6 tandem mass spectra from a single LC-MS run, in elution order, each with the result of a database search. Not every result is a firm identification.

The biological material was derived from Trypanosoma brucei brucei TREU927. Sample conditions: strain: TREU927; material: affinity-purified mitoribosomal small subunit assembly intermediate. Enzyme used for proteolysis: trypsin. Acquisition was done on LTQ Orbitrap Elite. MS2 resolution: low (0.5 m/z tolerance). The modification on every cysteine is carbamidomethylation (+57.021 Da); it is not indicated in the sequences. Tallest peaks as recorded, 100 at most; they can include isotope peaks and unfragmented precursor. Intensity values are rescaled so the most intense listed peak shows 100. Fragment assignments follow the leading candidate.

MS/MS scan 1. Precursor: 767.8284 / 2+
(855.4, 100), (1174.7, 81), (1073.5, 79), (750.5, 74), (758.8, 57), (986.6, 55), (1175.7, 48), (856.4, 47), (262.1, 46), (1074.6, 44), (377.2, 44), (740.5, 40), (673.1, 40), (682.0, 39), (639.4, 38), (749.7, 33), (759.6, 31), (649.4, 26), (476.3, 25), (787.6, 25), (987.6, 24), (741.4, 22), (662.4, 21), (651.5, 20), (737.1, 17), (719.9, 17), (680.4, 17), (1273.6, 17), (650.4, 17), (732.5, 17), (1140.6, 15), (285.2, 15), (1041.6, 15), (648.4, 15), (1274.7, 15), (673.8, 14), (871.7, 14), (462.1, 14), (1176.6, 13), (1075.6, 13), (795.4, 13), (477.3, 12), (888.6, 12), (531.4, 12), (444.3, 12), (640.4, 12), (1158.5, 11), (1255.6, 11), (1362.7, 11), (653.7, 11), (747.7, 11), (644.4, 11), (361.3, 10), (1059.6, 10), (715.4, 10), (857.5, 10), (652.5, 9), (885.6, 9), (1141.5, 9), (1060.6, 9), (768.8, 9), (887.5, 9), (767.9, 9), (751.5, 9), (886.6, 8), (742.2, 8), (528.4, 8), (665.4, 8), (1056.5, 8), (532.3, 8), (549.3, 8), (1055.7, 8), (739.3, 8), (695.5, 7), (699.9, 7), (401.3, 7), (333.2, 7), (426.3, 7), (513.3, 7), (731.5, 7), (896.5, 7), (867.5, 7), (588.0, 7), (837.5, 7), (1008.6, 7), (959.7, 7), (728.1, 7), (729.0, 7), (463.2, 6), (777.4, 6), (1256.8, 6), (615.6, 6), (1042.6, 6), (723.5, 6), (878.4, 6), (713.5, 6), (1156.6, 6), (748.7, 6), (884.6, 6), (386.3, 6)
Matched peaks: y2 (262.1) | a4 (333.2) | b4 (361.3) | y3 (377.2) | b5-H2O (444.3) | b5 (462.1) | y4 (476.3) | b6-H2O (531.4) | b6 (549.3) | y10²⁺ (588.0) | y5 (639.4) | y5 M+1 (640.4) | y11²⁺ (653.7) | b7-H2O (662.4) | b7 (680.4) | y12²⁺ (682.0) | y13²⁺ (732.5) | y6 (740.5) | y6 M+1 (741.4) | precursor-H2O²⁺ (758.8) | b8-H2O (777.4) | b8 (795.4) | y7-H2O (837.5) | y7 (855.4) | y7 M+1 (856.4) | b9-H2O (878.4) | b9 (896.5) | y8 (986.6) | y8 M+1 (987.6) | b10-H2O (1041.6) | b10-H2O M+1 (1042.6) | y9-H2O (1055.7) | y9-NH3 (1056.5) | b10 (1059.6) | y9 (1073.5) | y9 M+1 (1074.6) | b11-H2O (1140.6) | b11-H2O M+1 (1141.5) | y10-H2O (1156.6) | b11 (1158.5) | y10 (1174.7) | y10 M+1 (1175.7) | b12-H2O (1255.6) | b12-H2O M+1 (1256.8) | b12 (1273.6) | b12 M+1 (1274.7) | y12 (1362.7)
Sequence: ATGMTSMDTYVN[Deamidated]SR
Estimated probability: 0.99
Monoisotopic mass: 1533.6439 Da
Precursor mass error: -1.1 ppm
Bonds covered: 12 of 13
Protein match: Uncharacterized protein (Tb11.01.1840, Q383S1)
Residues: 121-134

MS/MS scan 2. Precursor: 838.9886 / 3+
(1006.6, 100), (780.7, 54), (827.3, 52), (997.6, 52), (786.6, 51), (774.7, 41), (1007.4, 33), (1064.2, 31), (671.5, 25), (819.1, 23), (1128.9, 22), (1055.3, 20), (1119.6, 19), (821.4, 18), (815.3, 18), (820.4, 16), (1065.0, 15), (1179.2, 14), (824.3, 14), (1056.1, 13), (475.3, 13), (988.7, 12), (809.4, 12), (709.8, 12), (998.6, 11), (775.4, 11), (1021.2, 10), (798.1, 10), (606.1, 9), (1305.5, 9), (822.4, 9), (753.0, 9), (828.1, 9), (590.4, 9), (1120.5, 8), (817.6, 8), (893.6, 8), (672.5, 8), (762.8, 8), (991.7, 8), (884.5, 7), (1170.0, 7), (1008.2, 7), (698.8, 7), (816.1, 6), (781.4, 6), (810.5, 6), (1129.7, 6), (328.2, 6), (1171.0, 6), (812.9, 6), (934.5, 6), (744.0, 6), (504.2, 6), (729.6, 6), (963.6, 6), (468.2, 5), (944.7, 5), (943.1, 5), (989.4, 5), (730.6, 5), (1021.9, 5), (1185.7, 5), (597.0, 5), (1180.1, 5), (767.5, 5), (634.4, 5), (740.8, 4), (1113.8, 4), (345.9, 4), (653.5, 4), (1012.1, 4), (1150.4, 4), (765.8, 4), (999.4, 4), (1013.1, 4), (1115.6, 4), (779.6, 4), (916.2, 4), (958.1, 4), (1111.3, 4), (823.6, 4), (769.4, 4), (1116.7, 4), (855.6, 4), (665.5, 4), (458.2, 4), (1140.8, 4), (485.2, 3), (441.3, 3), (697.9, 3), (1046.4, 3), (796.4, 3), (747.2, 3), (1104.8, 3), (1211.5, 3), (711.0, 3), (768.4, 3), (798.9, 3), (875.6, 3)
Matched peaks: y5 (475.3) | b5 (504.2) | y6 (590.4) | y14²⁺ (653.5) | y16²⁺ (786.6) | y10 (934.5) | y20-H2O²⁺ (997.6) | y20²⁺ (1006.6) | b20²⁺ (1021.2) | y21²⁺ (1064.2) | y12 (1119.6) | y12 M+1 (1120.5) | y22²⁺ (1128.9) | y23²⁺ (1179.2) | y14 (1305.5)
Sequence: ASTEDPEDVIDGEQGDGGDDGEAAK with a calcium ion in place of two protons (+37.947 Da) (unlocalised)
Estimated probability: 0.90
Protein match: Methyltransferase (Tb11.02.2710, Q385R2)
Residues: 423-447

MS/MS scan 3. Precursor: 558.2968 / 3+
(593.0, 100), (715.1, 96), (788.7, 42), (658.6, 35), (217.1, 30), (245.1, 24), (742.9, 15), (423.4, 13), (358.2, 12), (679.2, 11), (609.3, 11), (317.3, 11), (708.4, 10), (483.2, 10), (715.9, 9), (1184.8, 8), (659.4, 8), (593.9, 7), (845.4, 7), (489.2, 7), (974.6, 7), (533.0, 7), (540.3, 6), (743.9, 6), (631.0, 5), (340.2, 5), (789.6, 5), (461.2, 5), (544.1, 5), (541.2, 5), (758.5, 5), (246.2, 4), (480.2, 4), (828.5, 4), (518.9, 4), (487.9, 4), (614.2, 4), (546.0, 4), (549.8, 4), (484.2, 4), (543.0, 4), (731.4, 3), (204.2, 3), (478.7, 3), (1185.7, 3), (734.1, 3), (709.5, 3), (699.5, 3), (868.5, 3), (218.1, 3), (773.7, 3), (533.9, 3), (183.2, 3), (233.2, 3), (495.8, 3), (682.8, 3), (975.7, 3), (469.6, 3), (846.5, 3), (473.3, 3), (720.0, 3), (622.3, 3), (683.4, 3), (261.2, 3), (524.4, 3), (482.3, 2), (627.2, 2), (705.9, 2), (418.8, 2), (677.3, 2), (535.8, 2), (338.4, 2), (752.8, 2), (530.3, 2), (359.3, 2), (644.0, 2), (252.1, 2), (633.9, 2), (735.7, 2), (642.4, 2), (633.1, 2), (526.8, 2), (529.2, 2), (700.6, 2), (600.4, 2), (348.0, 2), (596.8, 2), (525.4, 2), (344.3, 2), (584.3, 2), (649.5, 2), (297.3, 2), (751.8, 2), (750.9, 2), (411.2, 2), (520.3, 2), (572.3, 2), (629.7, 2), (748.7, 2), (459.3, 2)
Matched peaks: y2 (204.2) | a2 (217.1) | b2 (245.1) | y3 (317.3) | b3-H2O (340.2) | b3 (358.2) | b3 M+1 (359.3) | y7²⁺ (423.4) | b8²⁺ (483.2) | y8²⁺ (487.9) | b4 (489.2) | y10²⁺ (593.0) | y5 (609.3) | y11²⁺ (658.6) | b11²⁺ (679.2) | b6 (699.5) | y6 (708.4) | y6 M+1 (709.5) | y12²⁺ (715.1) | y13²⁺ (788.7) | b7 (828.5) | y7 (845.4) | y7 M+1 (846.5) | y8 (974.6) | y8 M+1 (975.7) | y10 (1184.8) | y10 M+1 (1185.7)
Sequence: PFLMPIEHVYEIGK
Estimated probability: 0.99
Monoisotopic mass: 1671.8695 Da
Precursor mass error: -0.5 ppm
Bonds covered: 10 of 13
Protein match: Elongation factor TU, putative (Tb10.389.0070, Q388R1)
Residues: 223-236

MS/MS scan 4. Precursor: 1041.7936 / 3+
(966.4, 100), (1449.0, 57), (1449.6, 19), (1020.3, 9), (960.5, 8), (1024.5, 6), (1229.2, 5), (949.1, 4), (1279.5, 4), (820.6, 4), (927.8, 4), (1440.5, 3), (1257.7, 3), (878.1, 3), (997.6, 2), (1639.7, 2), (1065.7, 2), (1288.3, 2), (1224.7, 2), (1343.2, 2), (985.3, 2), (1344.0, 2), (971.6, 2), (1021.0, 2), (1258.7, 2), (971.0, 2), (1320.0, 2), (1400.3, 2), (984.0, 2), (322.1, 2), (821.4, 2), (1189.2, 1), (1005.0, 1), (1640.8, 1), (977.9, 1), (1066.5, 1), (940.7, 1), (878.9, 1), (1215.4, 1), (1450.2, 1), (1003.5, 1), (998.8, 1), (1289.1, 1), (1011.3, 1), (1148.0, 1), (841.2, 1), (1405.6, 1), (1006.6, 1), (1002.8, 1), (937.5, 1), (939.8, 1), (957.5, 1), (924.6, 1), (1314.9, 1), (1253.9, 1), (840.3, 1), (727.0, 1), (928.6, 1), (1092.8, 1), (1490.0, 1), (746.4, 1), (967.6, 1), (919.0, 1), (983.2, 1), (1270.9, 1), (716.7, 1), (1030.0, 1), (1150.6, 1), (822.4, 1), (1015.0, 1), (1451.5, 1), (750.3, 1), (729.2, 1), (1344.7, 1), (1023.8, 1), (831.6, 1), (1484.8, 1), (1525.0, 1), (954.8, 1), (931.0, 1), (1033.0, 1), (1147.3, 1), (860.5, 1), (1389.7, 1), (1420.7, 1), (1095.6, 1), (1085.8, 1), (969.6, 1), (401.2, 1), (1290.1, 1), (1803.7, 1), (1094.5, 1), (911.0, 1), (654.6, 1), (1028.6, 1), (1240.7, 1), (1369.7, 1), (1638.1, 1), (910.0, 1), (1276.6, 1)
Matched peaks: y14²⁺ (820.6) | y15²⁺ (878.1) | b18-H2O²⁺ (949.1) | y25-H2O³⁺ or y25-NH3³⁺ (960.5) | y25³⁺ (966.4) | y18²⁺ (1065.7) | y21²⁺ (1279.5) | y25²⁺ (1449.0) | y14 (1639.7) | y14 M+1 (1640.8)
Sequence: VQPNGATYYYIVN[Deamidated]GMGNADHGWNYDFR
Estimated probability: 0.70
Close rivals: VQPNGATYYYIVNGMGNADHGWN[Deamidated]YDFR, probability 0.05; VQPNGATYYYIVNGMGN[Deamidated]ADHGWNYDFR, probability 0.05

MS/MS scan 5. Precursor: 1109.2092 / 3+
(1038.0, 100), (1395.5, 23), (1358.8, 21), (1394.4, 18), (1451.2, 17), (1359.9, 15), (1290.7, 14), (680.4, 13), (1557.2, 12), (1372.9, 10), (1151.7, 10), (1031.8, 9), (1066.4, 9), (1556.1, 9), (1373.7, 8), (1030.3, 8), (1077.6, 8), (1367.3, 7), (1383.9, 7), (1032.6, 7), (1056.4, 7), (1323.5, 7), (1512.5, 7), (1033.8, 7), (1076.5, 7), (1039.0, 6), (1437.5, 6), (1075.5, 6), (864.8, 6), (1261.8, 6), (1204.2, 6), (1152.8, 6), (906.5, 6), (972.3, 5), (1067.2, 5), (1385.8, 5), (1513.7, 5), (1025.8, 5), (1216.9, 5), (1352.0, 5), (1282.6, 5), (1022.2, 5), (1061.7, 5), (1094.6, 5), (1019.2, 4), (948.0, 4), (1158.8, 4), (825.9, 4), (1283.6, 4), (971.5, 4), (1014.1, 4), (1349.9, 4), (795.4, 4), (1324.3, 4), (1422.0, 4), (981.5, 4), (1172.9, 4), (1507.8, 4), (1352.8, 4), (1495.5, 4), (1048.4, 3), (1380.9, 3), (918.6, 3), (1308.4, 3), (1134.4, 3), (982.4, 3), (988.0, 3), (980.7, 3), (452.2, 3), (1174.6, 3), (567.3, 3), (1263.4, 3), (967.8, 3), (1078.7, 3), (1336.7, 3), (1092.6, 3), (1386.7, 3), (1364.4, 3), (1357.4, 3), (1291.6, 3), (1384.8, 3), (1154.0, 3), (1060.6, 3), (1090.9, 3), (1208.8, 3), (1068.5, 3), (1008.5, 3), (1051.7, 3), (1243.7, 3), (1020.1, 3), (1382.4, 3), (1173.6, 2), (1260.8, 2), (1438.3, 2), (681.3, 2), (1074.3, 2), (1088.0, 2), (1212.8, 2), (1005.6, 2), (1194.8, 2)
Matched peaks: y4 (567.3) | y5 (680.4) | y5 M+1 (681.3) | y6 (795.4) | b9 (918.6) | y7 (981.5) | y29-H2O³⁺ (1031.8) | y29³⁺ (1038.0) | b11 (1060.6) | y8 (1094.6) | y9 (1151.7) | y9 M+1 (1152.8) | b12 (1173.6) | b13 (1260.8) | y10 (1282.6) | y10 M+1 (1283.6) | y25²⁺ (1358.8) | y26²⁺ (1394.4) | y29²⁺ (1556.1)
Sequence: TLPIIAHGDAAISGLGMGHETMGLWDLDNYR selected as M+1
Estimated probability: 0.95
Monoisotopic mass: 3323.6067 Da
Bonds covered: 14 of 30
Protein match: 2-oxoglutarate dehydrogenase subunit, putative (Tb11.47.0004, Q387A7)
Residues: 376-406

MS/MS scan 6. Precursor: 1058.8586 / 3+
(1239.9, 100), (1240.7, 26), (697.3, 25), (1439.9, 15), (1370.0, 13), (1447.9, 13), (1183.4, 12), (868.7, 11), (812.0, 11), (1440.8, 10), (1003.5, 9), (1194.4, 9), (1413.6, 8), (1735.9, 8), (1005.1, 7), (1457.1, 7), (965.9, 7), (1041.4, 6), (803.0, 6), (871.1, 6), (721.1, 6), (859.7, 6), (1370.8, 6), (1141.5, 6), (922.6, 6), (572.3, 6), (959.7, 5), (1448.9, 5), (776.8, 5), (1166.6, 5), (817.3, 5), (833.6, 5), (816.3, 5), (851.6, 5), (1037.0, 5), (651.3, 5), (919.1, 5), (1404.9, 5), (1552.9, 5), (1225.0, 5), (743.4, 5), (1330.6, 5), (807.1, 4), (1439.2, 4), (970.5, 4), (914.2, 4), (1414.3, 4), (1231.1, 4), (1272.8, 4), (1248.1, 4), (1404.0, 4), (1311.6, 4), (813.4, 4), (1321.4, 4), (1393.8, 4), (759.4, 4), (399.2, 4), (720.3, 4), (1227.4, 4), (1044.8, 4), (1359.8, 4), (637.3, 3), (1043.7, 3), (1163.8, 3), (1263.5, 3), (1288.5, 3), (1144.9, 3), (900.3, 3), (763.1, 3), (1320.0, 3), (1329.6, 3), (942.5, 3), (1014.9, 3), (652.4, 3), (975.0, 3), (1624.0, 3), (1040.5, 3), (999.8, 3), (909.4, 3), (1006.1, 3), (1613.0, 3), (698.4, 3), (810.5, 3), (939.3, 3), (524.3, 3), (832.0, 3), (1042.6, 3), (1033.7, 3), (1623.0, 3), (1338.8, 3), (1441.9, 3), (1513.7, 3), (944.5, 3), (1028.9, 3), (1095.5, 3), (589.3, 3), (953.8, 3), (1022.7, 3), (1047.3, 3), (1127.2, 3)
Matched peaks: b5 (524.3) | b6 (637.3) | y6 (697.3) | y6 M+1 (698.4) | y7 (810.5) | b15²⁺ (812.0) | b8 (851.6) | b16²⁺ (868.7) | b9 (922.6) | y8 (970.5) | b27-H2O³⁺ or b27-NH3³⁺ (1003.5) | y17²⁺ (1005.1) | y19²⁺ (1127.2) | b11 (1166.6) | b21²⁺ (1183.4) | b22²⁺ (1239.9) | b24²⁺ (1370.0) | b25²⁺ (1413.6) | y12 (1439.9) | y12 M+1 (1440.8) | b26-H2O²⁺ (1447.9) | y13 (1552.9) | b15 (1623.0) | b15 M+1 (1624.0) | b16 (1735.9)
Sequence: SSHLVLTLAEDPEMVLPDRTCLPYSSLM
Estimated probability: 0.99
Monoisotopic mass: 3173.5447 Da
Precursor mass error: +2.9 ppm
Bonds covered: 12 of 27
Protein match: Ribosomal protein L22p/L17e (Tb07.13M20.680, Q57Y86)
Residues: 227-254